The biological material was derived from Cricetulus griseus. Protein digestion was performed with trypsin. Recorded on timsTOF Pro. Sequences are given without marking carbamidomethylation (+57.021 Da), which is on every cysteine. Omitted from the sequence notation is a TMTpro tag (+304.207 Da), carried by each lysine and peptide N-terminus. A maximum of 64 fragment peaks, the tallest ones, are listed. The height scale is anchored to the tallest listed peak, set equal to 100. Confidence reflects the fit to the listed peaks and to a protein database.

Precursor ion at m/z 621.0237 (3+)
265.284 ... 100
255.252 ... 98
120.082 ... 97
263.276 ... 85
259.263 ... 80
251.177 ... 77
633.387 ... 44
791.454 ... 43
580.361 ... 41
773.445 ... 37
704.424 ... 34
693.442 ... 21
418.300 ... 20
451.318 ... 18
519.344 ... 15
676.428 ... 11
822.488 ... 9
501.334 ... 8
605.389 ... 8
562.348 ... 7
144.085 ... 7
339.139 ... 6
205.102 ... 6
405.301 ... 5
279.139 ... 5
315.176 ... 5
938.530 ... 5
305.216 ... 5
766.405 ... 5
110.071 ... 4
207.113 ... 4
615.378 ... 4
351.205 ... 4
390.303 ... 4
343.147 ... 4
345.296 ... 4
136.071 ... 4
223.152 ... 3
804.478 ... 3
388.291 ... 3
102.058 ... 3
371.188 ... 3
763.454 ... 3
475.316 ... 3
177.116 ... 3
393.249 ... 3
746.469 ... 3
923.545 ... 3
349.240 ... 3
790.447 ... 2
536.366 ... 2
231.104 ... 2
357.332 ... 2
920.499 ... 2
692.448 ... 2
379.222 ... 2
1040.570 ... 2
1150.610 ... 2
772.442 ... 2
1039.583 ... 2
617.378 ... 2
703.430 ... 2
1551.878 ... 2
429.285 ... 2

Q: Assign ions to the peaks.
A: 451.32: y1, 580.36: y2, 693.44: y3, 822.49: y4, 923.55: y5, 418.30: b1, 519.34: b2, 633.39: b3, 704.42: b4, 791.45: b5, 938.53: b6, 1039.58: b7, 562.35: y2-18, 804.48: y4-18, 501.33: b2-18, 615.38: b3-18, 773.45: b5-18, 1150.61: b8-18, 390.30: a1, 605.39: a3, 676.43: a4, 120.08: immonium F, 305.22: whole tag

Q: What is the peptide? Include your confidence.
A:
#1 LTNASFTEIEK 0.99

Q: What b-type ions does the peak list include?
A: b1, b2, b3, b4, b5, b6 and b7.

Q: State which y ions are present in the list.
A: y1, y2, y3, y4 and y5.